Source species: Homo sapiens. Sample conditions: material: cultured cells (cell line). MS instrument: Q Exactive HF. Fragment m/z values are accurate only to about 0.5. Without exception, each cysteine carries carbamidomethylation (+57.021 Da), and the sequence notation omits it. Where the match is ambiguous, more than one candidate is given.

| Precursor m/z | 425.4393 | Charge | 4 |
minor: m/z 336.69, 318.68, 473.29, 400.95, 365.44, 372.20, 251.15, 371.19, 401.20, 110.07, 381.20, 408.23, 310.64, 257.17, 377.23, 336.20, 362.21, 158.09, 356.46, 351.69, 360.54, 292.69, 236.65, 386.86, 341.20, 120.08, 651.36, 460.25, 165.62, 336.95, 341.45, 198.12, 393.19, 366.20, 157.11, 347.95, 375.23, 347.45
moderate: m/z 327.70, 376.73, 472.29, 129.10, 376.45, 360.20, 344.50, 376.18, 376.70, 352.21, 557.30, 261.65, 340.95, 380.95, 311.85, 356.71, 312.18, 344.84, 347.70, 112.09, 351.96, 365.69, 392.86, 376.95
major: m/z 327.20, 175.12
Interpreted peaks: y1 = 175.12, y4^2+ = 311.85, b8^3+ or b9-H3PO4^3+ = 327.20, y6-H3PO4^2+ = 340.95, b9^3+ or b10-H3PO4^3+ = 360.20, b3 = 372.20
Sequences that fit:
  KENLRLS[Phospho]GVVT[Phospho]S[Phospho]R: 0.85
Mods: phosphorylation on S7, phosphorylation on T11 and phosphorylation on S12
Formula: C61H114N21O29P3
Monoisotopic mass: 1697.7304 Da
Error: -1.4 ppm
Cleavages seen: 3 of 12
From protein: Ladinin-1 (LAD1, O00515)
Residues: 462-474
Neutral mass: 1697.728 Da